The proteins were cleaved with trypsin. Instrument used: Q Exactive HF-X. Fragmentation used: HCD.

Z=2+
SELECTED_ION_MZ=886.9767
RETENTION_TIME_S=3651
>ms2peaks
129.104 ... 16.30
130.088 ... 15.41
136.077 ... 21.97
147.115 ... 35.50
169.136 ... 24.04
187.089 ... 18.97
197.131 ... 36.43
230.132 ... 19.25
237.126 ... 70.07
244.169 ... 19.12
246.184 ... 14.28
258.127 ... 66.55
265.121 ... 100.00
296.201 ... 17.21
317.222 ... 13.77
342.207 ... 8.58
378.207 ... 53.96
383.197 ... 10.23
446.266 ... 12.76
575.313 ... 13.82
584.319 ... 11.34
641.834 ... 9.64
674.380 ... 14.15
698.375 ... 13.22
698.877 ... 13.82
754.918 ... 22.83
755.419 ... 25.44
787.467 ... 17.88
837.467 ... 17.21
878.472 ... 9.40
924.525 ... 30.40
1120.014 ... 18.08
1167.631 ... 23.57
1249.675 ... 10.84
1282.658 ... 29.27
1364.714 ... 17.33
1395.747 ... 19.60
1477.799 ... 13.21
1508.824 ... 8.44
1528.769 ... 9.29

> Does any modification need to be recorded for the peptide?
No reportable modification.

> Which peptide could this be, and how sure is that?
TYLLDGWHLVEEAVK - near certain

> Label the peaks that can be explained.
{"y1-18": 129.10, "y1-17": 130.09, "imm(Y)": 136.08, "y1": 147.12, "a2": 237.13, "y2": 246.18, "b2": 265.12, "y3": 317.22, "int(LLD)": 342.21, "b3": 378.21, "y4": 446.27, "y5": 575.31, "y10^2": 584.32, "y11^2": 641.83, "y6": 674.38, "y12^2": 698.38, "y12^2 isotope": 698.88, "y13^2": 754.92, "y13^2 isotope": 755.42, "y7": 787.47, "y8": 924.53, "y10": 1167.63, "y11": 1282.66, "y12": 1395.75, "y13": 1508.82}

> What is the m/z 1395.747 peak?
The signal at m/z 1395.747 corresponds to y12, namely the last 12 residues (LDGWHLVEEAVK), charge 1+.

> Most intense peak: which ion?
For m/z 265.121, the assignment is b2: the first 2 residues (TY), charge 1+.

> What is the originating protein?
RNA methyltransferase (KII88_01625, A0AB35FX70, Leuconostoc gelidum), residues 29 to 43; number of other genes with the same peptide: 1.

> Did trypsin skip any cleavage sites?
It has none.